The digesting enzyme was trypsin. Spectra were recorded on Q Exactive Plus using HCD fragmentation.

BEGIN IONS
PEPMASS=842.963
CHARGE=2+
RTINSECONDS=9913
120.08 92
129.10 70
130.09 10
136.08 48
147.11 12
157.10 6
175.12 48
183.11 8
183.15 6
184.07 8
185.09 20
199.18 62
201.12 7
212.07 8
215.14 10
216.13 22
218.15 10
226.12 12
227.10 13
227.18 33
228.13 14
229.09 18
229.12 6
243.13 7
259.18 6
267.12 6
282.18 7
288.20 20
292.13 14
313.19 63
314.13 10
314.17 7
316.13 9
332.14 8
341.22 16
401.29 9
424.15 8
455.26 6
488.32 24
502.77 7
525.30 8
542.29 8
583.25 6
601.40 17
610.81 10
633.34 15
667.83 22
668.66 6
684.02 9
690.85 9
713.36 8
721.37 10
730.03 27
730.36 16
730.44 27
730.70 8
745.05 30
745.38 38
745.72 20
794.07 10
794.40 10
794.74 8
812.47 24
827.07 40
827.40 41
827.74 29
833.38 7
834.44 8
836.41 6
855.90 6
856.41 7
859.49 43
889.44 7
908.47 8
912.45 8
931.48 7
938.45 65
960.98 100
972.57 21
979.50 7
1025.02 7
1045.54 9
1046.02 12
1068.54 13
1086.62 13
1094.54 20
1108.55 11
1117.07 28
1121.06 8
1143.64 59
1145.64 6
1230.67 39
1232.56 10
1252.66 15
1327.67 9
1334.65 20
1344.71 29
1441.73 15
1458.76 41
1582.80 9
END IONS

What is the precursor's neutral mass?
Subtract 1.00728 from the m/z and multiply the result by 2: 1683.911 Da.

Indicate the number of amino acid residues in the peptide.
Length: 15 residues.

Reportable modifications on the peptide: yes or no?
No, none to report.

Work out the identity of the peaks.
175.12: y1 | 288.20: y2 | 401.29: y3 | 488.32: y4 | 601.40: y5 | 730.44: y6 | 859.49: y7 | 972.57: y8 | 1086.62: y9 | 1143.64: y10 | 1230.67: y11 | 1344.71: y12 | 1458.76: y13 | 227.18: b2 | 341.22: b3 | 455.26: b4 | 542.29: b5 | 713.36: b7 | 1441.73: y13-NH3 | 721.37: y13-NH3^2+ | 199.18: a2 | 316.13: NNS internal

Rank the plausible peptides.
IINNSGNLEELSLIR
Certainty: 99%
Competing matches: none

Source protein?
AT01932p (snz, Q8T4E8), residues 328 to 342.